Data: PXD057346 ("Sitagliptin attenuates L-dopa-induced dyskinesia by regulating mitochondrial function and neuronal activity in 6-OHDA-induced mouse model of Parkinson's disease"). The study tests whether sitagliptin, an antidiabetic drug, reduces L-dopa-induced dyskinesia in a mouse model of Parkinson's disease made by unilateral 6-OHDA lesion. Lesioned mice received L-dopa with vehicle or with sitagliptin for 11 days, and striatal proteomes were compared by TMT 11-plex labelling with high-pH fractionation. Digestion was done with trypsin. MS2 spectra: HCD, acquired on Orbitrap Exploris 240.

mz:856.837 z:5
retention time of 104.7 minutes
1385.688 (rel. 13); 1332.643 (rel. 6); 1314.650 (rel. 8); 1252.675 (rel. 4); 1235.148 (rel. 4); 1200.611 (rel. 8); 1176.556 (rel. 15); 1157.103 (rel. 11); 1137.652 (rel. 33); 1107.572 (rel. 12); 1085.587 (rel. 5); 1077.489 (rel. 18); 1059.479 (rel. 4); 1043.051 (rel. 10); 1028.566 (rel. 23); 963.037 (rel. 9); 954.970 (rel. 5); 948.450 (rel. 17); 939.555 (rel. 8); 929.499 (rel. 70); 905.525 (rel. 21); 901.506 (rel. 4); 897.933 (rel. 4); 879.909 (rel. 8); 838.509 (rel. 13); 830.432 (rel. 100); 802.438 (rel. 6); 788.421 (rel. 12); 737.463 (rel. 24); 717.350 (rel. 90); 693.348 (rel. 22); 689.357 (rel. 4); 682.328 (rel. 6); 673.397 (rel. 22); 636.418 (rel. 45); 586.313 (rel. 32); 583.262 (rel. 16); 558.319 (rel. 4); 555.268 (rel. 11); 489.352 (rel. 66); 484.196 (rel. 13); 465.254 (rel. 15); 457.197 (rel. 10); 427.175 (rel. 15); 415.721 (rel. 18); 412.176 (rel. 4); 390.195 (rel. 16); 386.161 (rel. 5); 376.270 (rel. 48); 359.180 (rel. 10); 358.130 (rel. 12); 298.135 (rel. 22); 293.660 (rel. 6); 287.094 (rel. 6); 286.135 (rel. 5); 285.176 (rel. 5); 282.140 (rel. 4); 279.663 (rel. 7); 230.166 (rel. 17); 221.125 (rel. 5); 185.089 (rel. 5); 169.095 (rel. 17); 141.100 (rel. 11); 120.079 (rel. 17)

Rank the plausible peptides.
[+229.1629]-C[+57.0215]PVMLVVGDNAPAEEGVVEC[+57.0215]N[+0.9840]SK[+229.1629]LDPTTTTFLK[+229.1629]
How sure: 0.98

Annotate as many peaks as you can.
[(830.432, "b5"), (717.350, "b4"), (929.499, "b6"), (489.352, "y2"), (376.270, "y1"), (636.418, "y3"), (1137.652, "y8"), (586.313, "b3"), (737.463, "y4"), (1028.566, "b7"), (673.397, "int(N[+0.9840]SK[+229.1629]L)"), (298.135, "int(PAE)"), (905.525, "y12^2"), (120.079, "immonium F"), (169.095, "int(AP)"), (230.166, "intact tag"), (390.195, "b1"), (583.262, "int(PAEEGV)"), (427.175, "int(PAEE)"), (838.509, "y5"), (1385.688, "b11"), (484.196, "int(PAEEG)"), (1107.572, "y15^2"), (358.130, "int(GDNA)"), (141.100, "int(AP-28)"), (1157.103, "y16^2"), (1043.051, "y14^2"), (963.037, "y13^2"), (1314.650, "b10"), (1200.611, "b9"), (939.555, "y6"), (802.438, "a5"), (287.094, "int(GDN)"), (386.161, "int(VGDN)"), (1085.587, "b8"), (286.135, "int(EGV)"), (901.506, "a6"), (1235.148, "y18^2"), (1252.675, "y9"), (689.357, "a4"), (558.319, "a3")]

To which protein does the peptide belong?
Protein NDRG4 (Ndrg4, Q8BTG7), residues 227 to 259.

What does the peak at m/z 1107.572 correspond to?
m/z 1107.572, ion y15^2, the last 15 residues (ECNSKLDPTTTTFLK), charge 2+.

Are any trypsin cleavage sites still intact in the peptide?
Yes; the enzyme missed 1, after K23.